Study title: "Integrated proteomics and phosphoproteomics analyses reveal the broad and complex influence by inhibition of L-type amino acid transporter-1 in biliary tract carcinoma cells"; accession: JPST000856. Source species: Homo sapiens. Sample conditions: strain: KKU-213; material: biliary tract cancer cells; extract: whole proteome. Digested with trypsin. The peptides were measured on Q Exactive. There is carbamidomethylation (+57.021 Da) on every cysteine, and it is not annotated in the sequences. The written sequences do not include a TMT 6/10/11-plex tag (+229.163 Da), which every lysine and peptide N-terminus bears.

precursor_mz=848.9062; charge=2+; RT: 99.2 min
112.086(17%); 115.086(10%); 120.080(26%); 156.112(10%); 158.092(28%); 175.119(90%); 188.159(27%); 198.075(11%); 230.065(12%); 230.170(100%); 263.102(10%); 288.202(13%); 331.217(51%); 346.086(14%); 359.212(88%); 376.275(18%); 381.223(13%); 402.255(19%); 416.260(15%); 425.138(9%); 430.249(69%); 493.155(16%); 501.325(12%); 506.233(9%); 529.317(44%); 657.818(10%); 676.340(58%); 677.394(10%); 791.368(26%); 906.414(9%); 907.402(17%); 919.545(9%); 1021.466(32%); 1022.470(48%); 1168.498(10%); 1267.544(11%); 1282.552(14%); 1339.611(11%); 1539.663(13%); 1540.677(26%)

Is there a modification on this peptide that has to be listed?
Nope.

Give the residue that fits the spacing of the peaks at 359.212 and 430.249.
The two peaks differ by 71.037; this matches alanine (A), residue mass 71.037.

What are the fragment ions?
Imm-R-NH3 = 112.086; Imm-F = 120.080; y1-NH3 = 158.092; y1 = 175.119; whole tag = 230.170; int(FD) = 263.102; y2 = 288.202; a1 = 331.217; int(DDD) = 346.086; b1 = 359.212; a2 = 402.255; y3 = 416.260; b2 = 430.249; int(FDDD) = 493.155; a3 = 501.325; b3 = 529.317; y5 = 676.340; y6 = 791.368; b7 = 1021.466; y9 = 1168.498

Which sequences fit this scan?
EAVFDDDMEQLR
Certainty: very high

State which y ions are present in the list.
y1, y2, y3, y5, y6 and y9.